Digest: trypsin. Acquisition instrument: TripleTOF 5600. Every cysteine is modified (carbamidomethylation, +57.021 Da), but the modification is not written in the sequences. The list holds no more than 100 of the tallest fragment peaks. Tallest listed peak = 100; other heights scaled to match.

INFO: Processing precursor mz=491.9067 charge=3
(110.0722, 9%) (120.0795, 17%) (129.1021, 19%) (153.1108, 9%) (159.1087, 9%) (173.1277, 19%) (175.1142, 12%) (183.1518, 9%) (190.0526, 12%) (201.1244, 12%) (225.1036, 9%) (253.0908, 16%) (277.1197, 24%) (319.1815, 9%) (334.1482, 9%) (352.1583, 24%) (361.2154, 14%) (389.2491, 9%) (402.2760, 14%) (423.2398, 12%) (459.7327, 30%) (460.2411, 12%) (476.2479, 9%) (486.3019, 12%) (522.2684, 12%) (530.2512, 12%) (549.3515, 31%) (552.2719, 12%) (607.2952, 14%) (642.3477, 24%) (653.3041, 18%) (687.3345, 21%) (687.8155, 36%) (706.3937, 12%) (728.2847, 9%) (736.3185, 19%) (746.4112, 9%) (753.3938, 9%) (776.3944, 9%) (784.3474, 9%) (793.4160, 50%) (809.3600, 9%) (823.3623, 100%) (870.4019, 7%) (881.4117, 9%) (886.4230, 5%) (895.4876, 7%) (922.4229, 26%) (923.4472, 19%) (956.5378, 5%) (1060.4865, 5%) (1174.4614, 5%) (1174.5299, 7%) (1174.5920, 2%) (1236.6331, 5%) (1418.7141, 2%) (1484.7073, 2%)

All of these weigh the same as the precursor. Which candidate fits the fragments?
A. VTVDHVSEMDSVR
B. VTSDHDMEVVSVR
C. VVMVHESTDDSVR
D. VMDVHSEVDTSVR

The answer is A, VTVDHVSEMDSVR.

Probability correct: 99%
Ions assigned: 110.07: imm. H | 173.13: a2 | 201.12: b2 | 361.22: y3 | 476.25: y4 | 530.25: y9++ | 552.27: b5 | 607.30: y5 | 687.82: y12++ | 736.32: y6 | 823.36: y7 | 922.42: y8 | 1174.53: y10